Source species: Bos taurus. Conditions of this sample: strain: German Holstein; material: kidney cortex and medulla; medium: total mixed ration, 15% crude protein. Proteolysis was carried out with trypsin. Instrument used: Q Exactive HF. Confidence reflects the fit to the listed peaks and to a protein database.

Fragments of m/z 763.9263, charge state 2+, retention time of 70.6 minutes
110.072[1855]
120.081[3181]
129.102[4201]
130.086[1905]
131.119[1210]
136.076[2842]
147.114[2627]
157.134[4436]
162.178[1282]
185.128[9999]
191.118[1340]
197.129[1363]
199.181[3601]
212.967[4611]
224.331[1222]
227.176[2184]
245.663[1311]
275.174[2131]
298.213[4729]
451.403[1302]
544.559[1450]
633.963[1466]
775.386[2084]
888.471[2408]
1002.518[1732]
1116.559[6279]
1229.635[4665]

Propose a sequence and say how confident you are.
IAILNNLEELEQK
Reliability: confident

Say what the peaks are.
mz,ion
129.102,y(1)-H2O+
130.086,y(1)-NH3+
147.114,y(1)+
157.134,a(2)+
185.128,b(2)+
199.181,IL-CO internal
227.176,IL internal
275.174,y(2)+
298.213,b(3)+
775.386,y(6)+
888.471,y(7)+
1002.518,y(8)+
1116.559,y(9)+
1229.635,y(10)+

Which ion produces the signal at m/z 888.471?
The peak at m/z 888.471 belongs to y(7)+, i.e. the last 7 residues (LEELEQK), charge 1+.

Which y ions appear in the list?
y1, y2, y6, y7, y8, y9 and y10.

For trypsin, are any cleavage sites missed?
The peptide contains none.